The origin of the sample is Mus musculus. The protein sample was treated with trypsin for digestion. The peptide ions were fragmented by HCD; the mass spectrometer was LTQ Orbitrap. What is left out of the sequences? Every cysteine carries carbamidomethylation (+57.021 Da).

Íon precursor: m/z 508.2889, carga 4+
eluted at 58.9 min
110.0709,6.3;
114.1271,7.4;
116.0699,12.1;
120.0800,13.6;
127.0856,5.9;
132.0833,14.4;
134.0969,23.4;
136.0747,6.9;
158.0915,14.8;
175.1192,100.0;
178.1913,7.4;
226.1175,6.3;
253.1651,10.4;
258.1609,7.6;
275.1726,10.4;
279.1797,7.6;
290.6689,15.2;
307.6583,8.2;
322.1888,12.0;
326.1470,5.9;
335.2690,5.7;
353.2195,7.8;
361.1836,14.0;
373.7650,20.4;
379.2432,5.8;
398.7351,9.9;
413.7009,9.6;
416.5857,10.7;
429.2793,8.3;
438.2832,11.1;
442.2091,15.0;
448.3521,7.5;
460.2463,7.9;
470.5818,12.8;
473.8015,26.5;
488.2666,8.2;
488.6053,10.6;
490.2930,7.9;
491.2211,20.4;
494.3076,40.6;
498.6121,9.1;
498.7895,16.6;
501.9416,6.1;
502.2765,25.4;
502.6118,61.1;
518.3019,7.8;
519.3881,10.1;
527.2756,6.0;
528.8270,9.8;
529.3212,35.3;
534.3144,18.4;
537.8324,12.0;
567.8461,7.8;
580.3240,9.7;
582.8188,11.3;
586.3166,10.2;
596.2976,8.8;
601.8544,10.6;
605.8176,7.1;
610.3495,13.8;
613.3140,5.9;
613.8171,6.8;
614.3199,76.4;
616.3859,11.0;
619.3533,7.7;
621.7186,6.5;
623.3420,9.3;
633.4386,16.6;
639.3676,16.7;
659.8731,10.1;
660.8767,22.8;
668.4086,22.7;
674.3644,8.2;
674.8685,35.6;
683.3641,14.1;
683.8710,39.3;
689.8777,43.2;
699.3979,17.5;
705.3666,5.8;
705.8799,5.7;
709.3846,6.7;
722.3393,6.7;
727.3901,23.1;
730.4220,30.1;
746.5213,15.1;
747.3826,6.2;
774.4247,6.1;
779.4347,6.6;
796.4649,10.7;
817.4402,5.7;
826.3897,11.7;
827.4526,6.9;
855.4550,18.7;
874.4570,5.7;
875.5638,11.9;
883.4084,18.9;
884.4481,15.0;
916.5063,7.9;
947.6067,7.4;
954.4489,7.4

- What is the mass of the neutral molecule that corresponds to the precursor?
  From (m/z − 1.00728) × 4 we get 2029.126 Da.

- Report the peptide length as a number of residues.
  17 amino acid residues.

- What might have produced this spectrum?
  (+32.06)-MK(+32.06)EEMDGAQAELNALK(+32.06)R
Chance of being right: 90%
Close rivals: none found

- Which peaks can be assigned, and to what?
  {"y1": 175.1192, "y2": 335.2690, "y3": 448.3521, "y4": 519.3881, "y5": 633.4386, "y6": 746.5213, "y6++": 373.7650, "y7": 875.5638, "y7++": 438.2832, "y8++": 473.8015, "y9++": 537.8324, "y11++": 601.8544, "y1-NH3": 158.0915, "y7-H2O++": 429.2793, "y9-H2O++": 528.8270, "y9-NH3++": 529.3212}

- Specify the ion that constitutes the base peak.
  At m/z 175.1192: y1, corresponding to the last residue (R), charge 1+.

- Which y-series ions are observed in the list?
  y1, y2, y3, y4, y5, y6, y7, y8, y9 and y11.